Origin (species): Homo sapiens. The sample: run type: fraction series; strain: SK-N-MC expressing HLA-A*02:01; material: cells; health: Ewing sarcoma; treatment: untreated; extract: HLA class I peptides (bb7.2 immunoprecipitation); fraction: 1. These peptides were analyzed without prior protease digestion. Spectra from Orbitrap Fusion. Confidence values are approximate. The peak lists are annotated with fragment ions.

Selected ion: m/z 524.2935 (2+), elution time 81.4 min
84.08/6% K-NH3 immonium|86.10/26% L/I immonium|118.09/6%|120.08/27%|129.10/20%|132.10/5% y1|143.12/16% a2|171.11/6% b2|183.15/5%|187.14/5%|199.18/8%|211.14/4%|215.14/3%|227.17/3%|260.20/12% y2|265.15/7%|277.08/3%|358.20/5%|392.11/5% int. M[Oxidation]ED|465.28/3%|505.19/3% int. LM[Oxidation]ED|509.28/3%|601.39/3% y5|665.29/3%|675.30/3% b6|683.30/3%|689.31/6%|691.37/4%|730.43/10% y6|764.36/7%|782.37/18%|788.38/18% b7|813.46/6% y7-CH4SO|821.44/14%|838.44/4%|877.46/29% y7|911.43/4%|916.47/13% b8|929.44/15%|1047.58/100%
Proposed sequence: GLM[Oxidation]EDLLKL (0.99)
Formula: C46H82N10O15S
Intensity explained: 37%
Cleavages seen: 6 of 8
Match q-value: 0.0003
From protein: Protein ELYS (AHCTF1, Q8WYP5)
Protein positions: 920-928
Neutral mass: 1046.572 Da
Order not shown by the fragments: G1-L2, D5-L6